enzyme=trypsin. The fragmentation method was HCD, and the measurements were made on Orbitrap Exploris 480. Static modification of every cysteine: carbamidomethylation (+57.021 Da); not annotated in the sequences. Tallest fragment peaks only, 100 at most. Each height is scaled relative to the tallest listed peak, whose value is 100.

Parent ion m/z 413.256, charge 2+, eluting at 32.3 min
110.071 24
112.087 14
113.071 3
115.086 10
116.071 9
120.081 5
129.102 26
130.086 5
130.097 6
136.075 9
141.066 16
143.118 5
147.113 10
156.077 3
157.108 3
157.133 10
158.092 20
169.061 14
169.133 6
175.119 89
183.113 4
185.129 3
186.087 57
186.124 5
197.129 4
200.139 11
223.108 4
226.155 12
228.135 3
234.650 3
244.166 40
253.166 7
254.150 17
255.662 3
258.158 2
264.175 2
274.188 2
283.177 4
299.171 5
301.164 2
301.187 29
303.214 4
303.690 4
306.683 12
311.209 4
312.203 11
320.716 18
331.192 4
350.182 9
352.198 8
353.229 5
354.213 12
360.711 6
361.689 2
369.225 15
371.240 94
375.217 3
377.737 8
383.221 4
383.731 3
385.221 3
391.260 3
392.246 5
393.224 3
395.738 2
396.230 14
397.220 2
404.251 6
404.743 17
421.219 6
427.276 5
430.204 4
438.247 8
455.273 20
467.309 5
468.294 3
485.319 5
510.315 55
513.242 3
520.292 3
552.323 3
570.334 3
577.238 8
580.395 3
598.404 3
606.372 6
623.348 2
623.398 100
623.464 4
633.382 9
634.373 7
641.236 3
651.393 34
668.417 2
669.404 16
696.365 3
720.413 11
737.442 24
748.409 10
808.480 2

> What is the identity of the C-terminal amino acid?
Arginine (R).

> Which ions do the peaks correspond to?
{"y1+ +R": 175.119, "y2+ +V": 274.188, "y3+ +P": 371.240, "y4++ +R": 264.175, "y5++ +I": 320.716, "y6++ +N": 377.737, "b2+ +AN": 186.087, "b3+ +I": 299.171, "b4+ +R": 455.273, "b5+ +P": 552.323, "b6+ +V": 651.393, "y1-H2O+": 157.108, "y3-H2O+": 353.229, "y3-NH3+": 354.213, "y4-NH3+": 510.315, "y4-NH3++": 255.662, "y5-NH3+": 623.398, "y5-NH3++": 312.203, "y6-NH3+": 737.442, "y6-NH3++": 369.225, "b2-NH3+": 169.061, "b4-NH3+": 438.247, "b6-H2O+": 633.382, "b6-NH3+": 634.373, "a2+": 158.092, "a4+": 427.276, "p-H2O++": 404.251, "p-NH3++": 404.743, "internal PV-CO": 169.133, "internal PV": 197.129, "internal NI-CO": 200.139, "internal NI": 228.135, "immonium R-NH3": 112.087}

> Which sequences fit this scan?
ANIRPVR
Posterior probability: 99%

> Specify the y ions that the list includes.
y1, y2, y3, y4, y5 and y6.

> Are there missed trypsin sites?
Count: 0.

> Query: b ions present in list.
b2, b3, b4, b5 and b6.

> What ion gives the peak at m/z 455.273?
m/z 455.273 is assigned as b4+, that is, the first 4 residues (ANIR), charge 1+.